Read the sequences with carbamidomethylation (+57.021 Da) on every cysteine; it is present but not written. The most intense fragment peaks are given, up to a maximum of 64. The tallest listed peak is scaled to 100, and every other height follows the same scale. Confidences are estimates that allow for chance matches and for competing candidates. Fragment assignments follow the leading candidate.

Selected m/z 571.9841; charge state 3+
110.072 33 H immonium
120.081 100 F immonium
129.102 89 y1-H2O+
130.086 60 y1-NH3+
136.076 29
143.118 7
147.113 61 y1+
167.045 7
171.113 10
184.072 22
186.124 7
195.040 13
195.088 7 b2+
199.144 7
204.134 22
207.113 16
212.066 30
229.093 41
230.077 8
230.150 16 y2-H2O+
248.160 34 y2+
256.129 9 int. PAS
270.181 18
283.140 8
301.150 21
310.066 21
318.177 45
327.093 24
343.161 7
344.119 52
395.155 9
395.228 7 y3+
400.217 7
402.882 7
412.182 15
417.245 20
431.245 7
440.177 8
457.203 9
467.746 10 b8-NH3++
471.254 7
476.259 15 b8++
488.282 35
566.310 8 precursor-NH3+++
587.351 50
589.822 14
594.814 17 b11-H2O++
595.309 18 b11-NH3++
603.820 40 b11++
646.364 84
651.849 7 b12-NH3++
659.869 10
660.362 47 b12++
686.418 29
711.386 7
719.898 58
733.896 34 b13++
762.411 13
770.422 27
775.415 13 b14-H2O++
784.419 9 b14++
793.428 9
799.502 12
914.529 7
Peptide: HGRTETIRPASIFTK
Confidence: 90%
Chemical formula: C75H124N24O22 | Share of listed intensity explained: 43% | Bond coverage: 6 of 14 | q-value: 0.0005 | Protein: Carnitine O-palmitoyltransferase 2, mitochondrial (Cpt2, P52825) | Taxon: Mus musculus | Neutral mass: 1712.930 Da | Residues the ladder does not order: H1-G2, R3-R8, P9-S11
Another precursor seems to contribute: NNDLVVAVNGK [z=2] - 204.134 is y2+ | 229.093 is b2+ | 318.177 is y3+ | 344.119 is b3+ | 417.245 is y4+ | 457.203 is b4+ | 488.282 is y5+ | 587.351 is y6+ | 686.418 is y7+ | 799.502 is y8+ | 914.529 is y9+

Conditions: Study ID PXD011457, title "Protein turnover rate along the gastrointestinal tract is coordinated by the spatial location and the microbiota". Organism of origin: Mus musculus. The study measures protein turnover and expression of intestinal epithelial cell proteins in mice by in vivo stable isotope labelling over time. Five intestinal segments are compared, and germ-free mice are compared with conventionally raised mice. Sample details: fraction: SAX fraction pH 11. The proteins were cleaved with trypsin. MS/MS fragmentation: HCD.